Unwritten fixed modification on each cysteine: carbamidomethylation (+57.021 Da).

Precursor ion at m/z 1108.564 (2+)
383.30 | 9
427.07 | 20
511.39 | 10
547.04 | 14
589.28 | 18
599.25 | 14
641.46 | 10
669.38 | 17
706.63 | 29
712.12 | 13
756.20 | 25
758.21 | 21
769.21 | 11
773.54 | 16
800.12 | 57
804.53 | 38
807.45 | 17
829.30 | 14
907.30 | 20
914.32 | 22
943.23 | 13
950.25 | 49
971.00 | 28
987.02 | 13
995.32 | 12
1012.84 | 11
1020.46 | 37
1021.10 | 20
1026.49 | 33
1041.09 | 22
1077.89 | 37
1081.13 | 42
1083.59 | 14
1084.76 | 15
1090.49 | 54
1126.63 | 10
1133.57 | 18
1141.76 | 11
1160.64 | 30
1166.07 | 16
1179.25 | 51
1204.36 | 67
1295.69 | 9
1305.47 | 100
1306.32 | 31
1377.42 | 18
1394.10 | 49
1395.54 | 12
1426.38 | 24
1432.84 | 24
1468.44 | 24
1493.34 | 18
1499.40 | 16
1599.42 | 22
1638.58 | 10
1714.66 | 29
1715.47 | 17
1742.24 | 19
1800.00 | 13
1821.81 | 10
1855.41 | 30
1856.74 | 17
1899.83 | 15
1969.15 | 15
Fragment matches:
589.28: y5
800.12: y14^2+
804.53: y7
914.32: y16^2+
950.25: y17^2+
1020.46: y9
1133.57: y10
1204.36: y11
1305.47: y12
1306.32: y12 isotope
1468.44: y13
1499.40: b14
1599.42: y14 or a15
1714.66: y15
1715.47: y15 isotope
1855.41: b17
Possible peptides:
1. STEALDMYTALTDSKDLLTK (99%)
Modifications: none
Formula: C95H158N22O36S
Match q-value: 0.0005
Taxon: Trichococcus patagoniensis
Precursor neutral mass: 2215.113 Da
Stretches of unproven order: S1-E3, T12-D13, D16-L17, L18-K20

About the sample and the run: The sample was taken from Trichococcus patagoniensis. The sample: strain: DSM 18806T; material: cells; treatment: growth at 30 °C; extract: French press lysate, in-gel tryptic digest; fraction: gel slice a. Proteins were proteolysed with trypsin. Instrument: LTQ Orbitrap, CID. Fragments were measured at unit resolution, so match them within 0.5 m/z.